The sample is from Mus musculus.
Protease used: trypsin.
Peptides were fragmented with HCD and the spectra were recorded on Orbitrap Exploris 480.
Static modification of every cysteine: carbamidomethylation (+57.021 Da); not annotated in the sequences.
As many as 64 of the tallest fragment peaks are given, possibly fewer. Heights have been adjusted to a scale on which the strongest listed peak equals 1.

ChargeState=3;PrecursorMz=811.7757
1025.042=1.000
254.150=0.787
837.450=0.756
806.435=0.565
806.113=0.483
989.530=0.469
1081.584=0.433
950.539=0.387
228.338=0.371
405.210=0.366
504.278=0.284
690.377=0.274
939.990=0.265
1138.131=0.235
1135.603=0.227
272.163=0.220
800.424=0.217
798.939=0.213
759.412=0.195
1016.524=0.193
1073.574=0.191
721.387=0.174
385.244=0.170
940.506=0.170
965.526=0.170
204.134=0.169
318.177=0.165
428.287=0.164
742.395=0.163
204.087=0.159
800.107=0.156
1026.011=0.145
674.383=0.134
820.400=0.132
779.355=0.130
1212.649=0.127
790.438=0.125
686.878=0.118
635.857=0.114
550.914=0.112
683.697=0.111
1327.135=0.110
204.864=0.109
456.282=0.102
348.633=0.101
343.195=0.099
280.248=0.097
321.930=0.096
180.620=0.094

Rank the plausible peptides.
GTLLAVERKDNTGQIFSVVSNGK (0.99)

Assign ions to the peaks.
204.134,y2
254.150,b3-H2O
272.163,b3
318.177,y3
385.244,b4
405.210,y4
428.287,a5
456.282,b5
504.278,y5
690.377,y7
721.387,y20+++
742.395,b14++
790.438,b15-NH3++
798.939,b15++
837.450,y8
939.990,y17++
950.539,y9
965.526,b18++
989.530,y18++
1016.524,y19-NH3++
1025.042,y19++
1081.584,y20++
1135.603,y11
1138.131,y21++